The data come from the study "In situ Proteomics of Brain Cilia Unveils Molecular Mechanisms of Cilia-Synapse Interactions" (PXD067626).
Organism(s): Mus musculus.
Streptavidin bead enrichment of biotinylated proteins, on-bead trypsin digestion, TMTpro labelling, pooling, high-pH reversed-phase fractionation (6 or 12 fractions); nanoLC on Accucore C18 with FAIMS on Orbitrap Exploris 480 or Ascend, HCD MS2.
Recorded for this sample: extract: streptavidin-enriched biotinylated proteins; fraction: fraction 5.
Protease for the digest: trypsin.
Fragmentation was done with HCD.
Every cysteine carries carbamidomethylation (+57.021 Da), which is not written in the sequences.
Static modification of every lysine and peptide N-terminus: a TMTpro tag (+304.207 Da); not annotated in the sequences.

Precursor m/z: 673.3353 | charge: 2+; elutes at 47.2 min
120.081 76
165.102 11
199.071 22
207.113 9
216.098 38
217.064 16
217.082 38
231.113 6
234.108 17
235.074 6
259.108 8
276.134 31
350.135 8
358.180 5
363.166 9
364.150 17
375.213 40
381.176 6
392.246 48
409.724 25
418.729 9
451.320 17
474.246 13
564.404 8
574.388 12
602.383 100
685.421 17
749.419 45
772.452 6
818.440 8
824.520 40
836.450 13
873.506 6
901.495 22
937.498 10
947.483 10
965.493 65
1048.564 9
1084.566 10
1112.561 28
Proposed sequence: SPLM[+15.9949]SEFQS
Conf.: confident
Close rivals: n/a
Elemental formula: C52[13C]7H93N11[15N]2O20S | Theoretical neutral mass: 1344.6556 Da | Intensity explained: 75% | Specificity: one end was not made by the enzyme | Residues the ladder does not order: P2-L3, Q8-S9
Peaks accounted for:
234.11	y2 +QS
381.18	y3 +F
392.25	b1 +S
602.38	b3 +PL
749.42	b4 +M[+15.9949]
836.45	b5 +S
965.49	b6 +E
1112.56	b7 +F
216.10	y2-H2O
217.08	y2-NH3
363.17	y3-H2O
364.15	y3-NH3
685.42	b4-CH4SO
772.45	b5-CH4SO
818.44	b5-H2O
901.50	b6-CH4SO
947.48	b6-H2O
1048.56	b7-CH4SO
574.39	a3
937.50	a6
1084.57	a7
217.06	int. M[+15.9949]S-H2O
235.07	int. M[+15.9949]S
276.13	int. FQ
358.18	int. PLM[+15.9949]
120.08	imm. F